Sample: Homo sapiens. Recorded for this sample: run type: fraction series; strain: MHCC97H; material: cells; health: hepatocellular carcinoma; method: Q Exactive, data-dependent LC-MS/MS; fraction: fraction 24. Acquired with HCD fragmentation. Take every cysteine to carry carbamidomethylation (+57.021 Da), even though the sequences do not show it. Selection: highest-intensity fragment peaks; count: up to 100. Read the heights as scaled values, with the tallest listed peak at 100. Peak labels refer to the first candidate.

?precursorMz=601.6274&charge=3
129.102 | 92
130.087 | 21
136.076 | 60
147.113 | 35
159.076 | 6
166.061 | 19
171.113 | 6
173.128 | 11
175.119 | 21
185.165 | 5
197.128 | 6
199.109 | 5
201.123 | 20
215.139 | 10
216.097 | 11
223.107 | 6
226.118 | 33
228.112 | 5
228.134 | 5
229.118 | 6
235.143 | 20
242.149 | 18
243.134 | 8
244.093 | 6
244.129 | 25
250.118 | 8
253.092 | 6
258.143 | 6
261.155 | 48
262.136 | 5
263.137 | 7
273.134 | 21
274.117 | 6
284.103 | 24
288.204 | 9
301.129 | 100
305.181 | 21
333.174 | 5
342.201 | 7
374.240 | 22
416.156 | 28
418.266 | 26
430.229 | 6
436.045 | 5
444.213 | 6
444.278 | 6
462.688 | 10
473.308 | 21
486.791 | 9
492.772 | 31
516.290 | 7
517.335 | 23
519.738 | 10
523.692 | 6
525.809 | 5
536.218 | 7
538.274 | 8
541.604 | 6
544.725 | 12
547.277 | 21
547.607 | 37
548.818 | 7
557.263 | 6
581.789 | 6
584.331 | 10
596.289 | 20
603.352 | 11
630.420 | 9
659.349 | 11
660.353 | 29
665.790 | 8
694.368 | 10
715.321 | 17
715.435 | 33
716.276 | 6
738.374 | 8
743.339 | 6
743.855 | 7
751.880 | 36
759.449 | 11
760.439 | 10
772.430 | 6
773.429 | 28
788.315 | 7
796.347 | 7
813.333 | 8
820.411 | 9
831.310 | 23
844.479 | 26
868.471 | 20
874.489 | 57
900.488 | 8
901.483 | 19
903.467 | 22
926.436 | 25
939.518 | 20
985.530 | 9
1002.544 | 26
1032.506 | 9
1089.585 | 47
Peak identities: 129.102 y1-H2O+, 130.087 y1-NH3+, 136.076 imm Y, 147.113 y1+, 244.129 y2-NH3+, 261.155 y2+, 273.134 a2+, 301.129 b2+, 342.201 IEV internal, 374.240 y3+, 416.156 b3+, 473.308 y4+, 486.791 y8++, 536.218 b8-NH3++, 544.725 b8++, 547.277 y13+++, 547.607 y13+++ isotope, 584.331 y5-H2O+, 665.790 b10++, 694.368 y11++, 715.321 b11++, 715.435 y6+, 716.276 b5+, 751.880 y12++, 820.411 y13++, 831.310 b6+, 844.479 y7+
Rank 1: YHDWNDKEIEVLNK
Match probability: 99%
Other candidates: none
Formula: C81H119N21O26
Share of listed intensity explained: 44%
Cleavages seen: 11 of 13
Observed mass: 1801.860 Da
Looks chimeric with: LSQDEIVLGTK, charge 2, m/z 601.83; its peaks: 201.123 b2+, 305.181 y3+, 418.266 y4+, 517.335 y5+, 630.420 y6+, 874.489 y8+, 1002.544 y9+, 1089.585 y10+